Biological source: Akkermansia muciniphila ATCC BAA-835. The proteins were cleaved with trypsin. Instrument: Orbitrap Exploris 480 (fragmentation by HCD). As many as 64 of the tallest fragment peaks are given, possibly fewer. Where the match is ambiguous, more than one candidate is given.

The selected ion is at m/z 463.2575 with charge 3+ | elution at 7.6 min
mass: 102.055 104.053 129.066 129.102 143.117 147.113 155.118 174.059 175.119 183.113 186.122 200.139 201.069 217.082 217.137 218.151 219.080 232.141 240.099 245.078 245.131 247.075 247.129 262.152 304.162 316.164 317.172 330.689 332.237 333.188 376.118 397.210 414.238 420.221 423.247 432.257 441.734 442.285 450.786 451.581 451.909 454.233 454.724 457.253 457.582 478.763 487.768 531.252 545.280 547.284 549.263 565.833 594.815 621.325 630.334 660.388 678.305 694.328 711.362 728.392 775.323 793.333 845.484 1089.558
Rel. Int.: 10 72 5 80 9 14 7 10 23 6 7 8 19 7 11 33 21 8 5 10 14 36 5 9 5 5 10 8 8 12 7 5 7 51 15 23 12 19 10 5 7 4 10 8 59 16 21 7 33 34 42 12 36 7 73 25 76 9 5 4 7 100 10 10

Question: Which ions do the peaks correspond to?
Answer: 102.055 (immonium E), 175.119 (y_1), 183.113 (b_2-NH3), 200.139 (b_2), 304.162 (y_2), 330.689 (y_5++), 397.210 (b_4-NH3), 414.238 (b_4), 423.247 (y_7++), 432.257 (y_3), 457.253 (precursor-H2O+++), 457.582 (precursor-NH3+++), 478.763 (b_9++), 487.768 (y_8++), 545.280 (y_9++), 547.284 (y_4), 594.815 (y_10++), 621.325 (y_11-H2O++), 630.334 (y_11++), 711.362 (b_7-NH3), 728.392 (b_7), 845.484 (y_7), 1089.558 (y_9)

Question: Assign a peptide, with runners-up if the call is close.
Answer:
1) KAVDEGKLDKER	almost certain

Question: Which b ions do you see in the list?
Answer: b2, b4, b7 and b9.